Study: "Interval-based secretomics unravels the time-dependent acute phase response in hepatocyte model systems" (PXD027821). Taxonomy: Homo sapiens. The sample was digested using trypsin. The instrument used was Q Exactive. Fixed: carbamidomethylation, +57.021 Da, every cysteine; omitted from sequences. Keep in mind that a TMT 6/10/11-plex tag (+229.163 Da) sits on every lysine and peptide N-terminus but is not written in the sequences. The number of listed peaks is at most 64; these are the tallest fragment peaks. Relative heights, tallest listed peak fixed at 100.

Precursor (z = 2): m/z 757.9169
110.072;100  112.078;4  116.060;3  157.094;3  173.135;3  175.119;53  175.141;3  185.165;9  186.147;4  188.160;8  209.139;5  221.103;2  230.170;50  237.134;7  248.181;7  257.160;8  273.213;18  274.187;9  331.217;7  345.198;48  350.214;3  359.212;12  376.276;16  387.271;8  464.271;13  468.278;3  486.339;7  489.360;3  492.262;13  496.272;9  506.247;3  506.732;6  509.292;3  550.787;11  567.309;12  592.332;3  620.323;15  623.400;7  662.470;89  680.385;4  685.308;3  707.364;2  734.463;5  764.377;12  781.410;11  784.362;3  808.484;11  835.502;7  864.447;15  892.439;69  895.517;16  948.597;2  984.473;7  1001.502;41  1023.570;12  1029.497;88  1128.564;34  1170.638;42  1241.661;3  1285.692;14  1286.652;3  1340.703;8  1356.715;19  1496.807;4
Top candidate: DFQSGQHVIVR (0.99)
Mods: only the fixed ones | Formula: C64[13C]4H108N19[15N]O19 | Calculated mass: 1513.8204 Da | Bond coverage: 10 of 10 | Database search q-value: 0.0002 | Protein match: Vesicle-fusing ATPase (NSF, P46459) | Protein positions: 28-38 | Organism: Homo sapiens | Observed mass: 1513.819 Da | Order taken from the database: none
Annotation: 110.072 (imm. H), 175.119 (y1), 209.139 (int HV-28), 230.170 (cleaved tag), 237.134 (int HV), 257.160 (y2-17), 274.187 (y2), 345.198 (b1), 387.271 (y3), 464.271 (a2), 486.339 (y4), 492.262 (b2), 506.247 (b7-18^2), 506.732 (b7-17^2), 592.332 (a3), 620.323 (b3), 623.400 (y5), 707.364 (b4), 764.377 (b5), 808.484 (y7), 864.447 (a6), 892.439 (b6), 895.517 (y8), 1001.502 (a7), 1023.570 (y9), 1029.497 (b7), 1128.564 (b8), 1170.638 (y10), 1241.661 (b9), 1340.703 (b10)